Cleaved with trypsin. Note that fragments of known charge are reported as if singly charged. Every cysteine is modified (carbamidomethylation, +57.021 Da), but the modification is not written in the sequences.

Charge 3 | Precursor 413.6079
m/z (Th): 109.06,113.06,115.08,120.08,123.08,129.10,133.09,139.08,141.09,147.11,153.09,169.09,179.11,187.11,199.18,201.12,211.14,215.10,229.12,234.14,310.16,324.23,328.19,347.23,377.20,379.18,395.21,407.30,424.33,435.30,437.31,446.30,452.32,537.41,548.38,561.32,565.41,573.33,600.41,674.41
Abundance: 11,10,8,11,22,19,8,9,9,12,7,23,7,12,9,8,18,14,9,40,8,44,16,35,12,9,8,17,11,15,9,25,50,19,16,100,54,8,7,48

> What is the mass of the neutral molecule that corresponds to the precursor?
M = (m/z − 1.00728) × 3 = 1237.802 Da.

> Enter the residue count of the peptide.
A total of 11 residues.

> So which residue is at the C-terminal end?
That is lysine (K).

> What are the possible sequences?
  KLPLLIDVLSK (confident, 99%)

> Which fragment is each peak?
y5 561.32, b5 565.41, b4 452.32, y6 674.41, internal LPL 324.23, y2 234.14, y3 347.23, y4 446.30, y1-H2O 129.10, a5 537.41, internal LP 211.14, internal IDV 328.19, b5-NH3 548.38, b4-NH3 435.30, internal DV 215.10, y1 147.11, internal DV-CO 187.11, a4 424.33, y2-NH3++ 109.06, internal ID 229.12, internal LPLL 437.31, internal LS 201.12

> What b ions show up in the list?
b4 and b5.